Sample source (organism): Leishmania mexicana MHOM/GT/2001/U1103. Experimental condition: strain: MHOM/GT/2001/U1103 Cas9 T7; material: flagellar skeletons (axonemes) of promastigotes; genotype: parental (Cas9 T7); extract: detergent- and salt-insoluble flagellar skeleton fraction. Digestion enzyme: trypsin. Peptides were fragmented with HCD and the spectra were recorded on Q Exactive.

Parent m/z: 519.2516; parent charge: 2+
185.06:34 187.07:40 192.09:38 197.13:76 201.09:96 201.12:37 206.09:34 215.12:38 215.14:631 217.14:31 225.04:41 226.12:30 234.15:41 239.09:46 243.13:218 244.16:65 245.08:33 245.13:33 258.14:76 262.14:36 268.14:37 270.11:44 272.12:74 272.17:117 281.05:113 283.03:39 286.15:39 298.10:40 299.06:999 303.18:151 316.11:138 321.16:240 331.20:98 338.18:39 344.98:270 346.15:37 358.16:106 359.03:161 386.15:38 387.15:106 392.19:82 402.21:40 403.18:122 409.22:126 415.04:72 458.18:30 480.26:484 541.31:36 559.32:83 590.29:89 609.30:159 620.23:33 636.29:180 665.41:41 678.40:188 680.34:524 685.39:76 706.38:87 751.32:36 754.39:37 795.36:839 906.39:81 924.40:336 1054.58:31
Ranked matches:
1. LEDAEAAYR, probability 0.99
Elemental formula: C44H68N12O17; Monoisotopic mass: 1036.4825 Da; Error: +5.9 ppm; Explained intensity: 52%; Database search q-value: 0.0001; Species: Leishmania mexicana; Neutral mass: 1036.489 Da
Peak assignments: 795.36 y7, 215.14 a2, 680.34 y6, 480.26 y4, 924.40 y8, 321.16 y2-NH3, 243.13 b2, 609.30 y5, 316.11 EDA internal, 409.22 y3, 387.15 DAEA internal, 358.16 b3, 201.09 AE internal, 392.19 y3-NH3, 906.39 y8-H2O, 272.12 AEA internal, 298.10 EDA-H2O internal, 187.07 DA internal, 338.18 y2, 245.08 ED internal